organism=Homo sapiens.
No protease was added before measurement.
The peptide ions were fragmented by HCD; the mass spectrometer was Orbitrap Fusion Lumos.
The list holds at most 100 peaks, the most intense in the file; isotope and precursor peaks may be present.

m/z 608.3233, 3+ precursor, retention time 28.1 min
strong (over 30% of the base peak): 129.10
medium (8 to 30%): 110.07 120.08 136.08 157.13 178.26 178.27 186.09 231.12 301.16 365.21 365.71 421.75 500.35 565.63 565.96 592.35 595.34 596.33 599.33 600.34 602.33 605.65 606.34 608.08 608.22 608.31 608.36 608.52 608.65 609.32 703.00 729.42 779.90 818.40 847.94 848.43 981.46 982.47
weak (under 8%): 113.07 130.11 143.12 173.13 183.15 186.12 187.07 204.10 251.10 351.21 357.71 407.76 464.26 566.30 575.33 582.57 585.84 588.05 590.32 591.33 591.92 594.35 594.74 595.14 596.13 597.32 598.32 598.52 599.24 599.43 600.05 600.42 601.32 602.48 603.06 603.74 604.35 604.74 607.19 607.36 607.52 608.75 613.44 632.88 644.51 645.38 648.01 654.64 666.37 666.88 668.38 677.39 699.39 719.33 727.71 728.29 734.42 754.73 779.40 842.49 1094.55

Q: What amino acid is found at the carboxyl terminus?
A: It is glycine (G).

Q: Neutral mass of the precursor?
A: The expression (m/z − 1.00728) × 3 evaluates to 1821.948 Da.

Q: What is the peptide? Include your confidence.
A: KHGGVIHIYVDKNSAQG
Probability correct: 0.99

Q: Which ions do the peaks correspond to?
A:
* 110.07 = imm. H
* 136.08 = imm. Y
* 186.09 = y2-H2O
* 187.07 = y2-NH3
* 204.10 = y2
* 365.21 = b7++
* 365.71 = b7++ 13C
* 421.75 = b8++
* 565.63 = y16+++
* 565.96 = y16+++ 13C
* 566.30 = y16+++ 13C2
* 575.33 = b6-NH3
* 592.35 = b6
* 719.33 = y7
* 729.42 = b7
* 779.40 = y15++
* 818.40 = y8
* 842.49 = b8
* 847.94 = y16++
* 981.46 = y9
* 982.47 = y9 13C
* 1094.55 = y10